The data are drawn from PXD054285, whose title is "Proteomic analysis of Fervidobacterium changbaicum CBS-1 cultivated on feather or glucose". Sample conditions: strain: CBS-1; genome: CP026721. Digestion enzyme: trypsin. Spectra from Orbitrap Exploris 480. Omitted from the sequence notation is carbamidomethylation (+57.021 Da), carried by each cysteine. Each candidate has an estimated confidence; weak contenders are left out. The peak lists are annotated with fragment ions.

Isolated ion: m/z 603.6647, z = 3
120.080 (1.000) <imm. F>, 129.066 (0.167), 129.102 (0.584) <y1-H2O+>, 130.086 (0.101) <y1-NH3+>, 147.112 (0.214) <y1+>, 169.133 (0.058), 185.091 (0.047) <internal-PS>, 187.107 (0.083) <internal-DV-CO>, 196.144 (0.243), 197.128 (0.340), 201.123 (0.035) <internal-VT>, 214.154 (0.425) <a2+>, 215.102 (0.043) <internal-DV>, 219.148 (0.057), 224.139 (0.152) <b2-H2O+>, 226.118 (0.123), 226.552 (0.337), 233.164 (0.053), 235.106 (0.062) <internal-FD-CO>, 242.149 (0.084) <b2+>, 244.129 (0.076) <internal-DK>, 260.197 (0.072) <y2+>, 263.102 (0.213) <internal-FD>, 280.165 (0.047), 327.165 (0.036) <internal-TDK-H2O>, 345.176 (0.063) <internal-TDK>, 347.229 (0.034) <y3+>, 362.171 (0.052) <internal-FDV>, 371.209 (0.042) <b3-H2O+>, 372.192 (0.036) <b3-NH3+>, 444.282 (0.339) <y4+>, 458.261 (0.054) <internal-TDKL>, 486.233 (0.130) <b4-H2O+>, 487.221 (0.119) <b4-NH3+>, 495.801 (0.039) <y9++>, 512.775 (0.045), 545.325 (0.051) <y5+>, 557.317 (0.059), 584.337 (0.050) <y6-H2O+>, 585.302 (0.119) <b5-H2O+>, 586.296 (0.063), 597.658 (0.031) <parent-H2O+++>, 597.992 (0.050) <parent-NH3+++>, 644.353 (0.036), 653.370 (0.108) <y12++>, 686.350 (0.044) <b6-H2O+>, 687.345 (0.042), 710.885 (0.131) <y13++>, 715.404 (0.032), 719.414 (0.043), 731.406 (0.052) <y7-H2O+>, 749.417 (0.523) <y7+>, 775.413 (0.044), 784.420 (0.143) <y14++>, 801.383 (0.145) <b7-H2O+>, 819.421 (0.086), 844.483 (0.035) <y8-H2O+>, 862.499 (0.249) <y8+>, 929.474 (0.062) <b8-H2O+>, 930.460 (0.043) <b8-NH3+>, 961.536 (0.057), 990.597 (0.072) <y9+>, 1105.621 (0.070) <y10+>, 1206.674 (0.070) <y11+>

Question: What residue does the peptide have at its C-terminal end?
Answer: K (lysine).

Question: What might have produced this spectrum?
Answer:
- QIFDVTDKLFGTPSIK (99%)

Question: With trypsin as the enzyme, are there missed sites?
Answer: 1, located after K8.